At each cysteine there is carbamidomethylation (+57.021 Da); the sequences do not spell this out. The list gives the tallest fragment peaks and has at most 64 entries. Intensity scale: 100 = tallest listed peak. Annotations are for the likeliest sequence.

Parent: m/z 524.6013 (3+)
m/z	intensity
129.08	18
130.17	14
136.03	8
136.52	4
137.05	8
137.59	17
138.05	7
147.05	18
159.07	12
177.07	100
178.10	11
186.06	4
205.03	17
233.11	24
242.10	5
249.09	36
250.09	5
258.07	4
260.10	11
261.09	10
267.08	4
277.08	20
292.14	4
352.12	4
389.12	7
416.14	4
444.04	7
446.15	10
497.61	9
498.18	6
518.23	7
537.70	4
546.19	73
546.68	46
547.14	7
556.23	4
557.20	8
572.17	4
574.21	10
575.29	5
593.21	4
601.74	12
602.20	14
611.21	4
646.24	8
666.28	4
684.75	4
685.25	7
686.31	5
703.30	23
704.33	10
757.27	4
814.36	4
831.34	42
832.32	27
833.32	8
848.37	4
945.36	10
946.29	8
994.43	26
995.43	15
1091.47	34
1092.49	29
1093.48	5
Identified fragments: 147.05 (y1) | 260.10 (y2) | 446.15 (y3) | 574.21 (y4) | 703.30 (y5) | 831.34 (y6) | 416.14 (y6^2) | 994.43 (y7) | 497.61 (y7^2) | 1091.47 (y8) | 546.19 (y8^2) | 611.21 (y9^2) | 684.75 (y10^2) | 205.03 (b2) | 352.12 (b3) | 129.08 (y1-H2O) | 242.10 (y2-H2O) | 556.23 (y4-H2O) | 557.20 (y4-NH3) | 685.25 (y5-H2O) | 814.36 (y6-NH3) | 601.74 (y9-H2O^2) | 177.07 (a2) | 136.03 (imm. Y) | 159.07 (imm. W) | 575.29 (y4 M+1) | 704.33 (y5 M+1) | 832.32 (y6 M+1) | 995.43 (y7 M+1) | 1092.49 (y8 M+1)
Possible sequences:
  GFFEPYKEQWLK: near certain
Modified residues: none | Molecular formula: C78H106N16O19 | Bonds covered: 10 of 11 | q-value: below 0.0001 | Protein's organism: Trichodesmium erythraeum | Observed mass: 1570.782 Da | Order not shown by the fragments: G1-F2

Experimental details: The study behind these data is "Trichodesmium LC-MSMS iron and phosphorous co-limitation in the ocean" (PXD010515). The sample was sourced from Trichodesmium erythraeum IMS101. Experimental condition: strain: IMS101. The protease used was trypsin. The measurements were made on Orbitrap Fusion. Fragment m/z values are accurate only to about 0.5.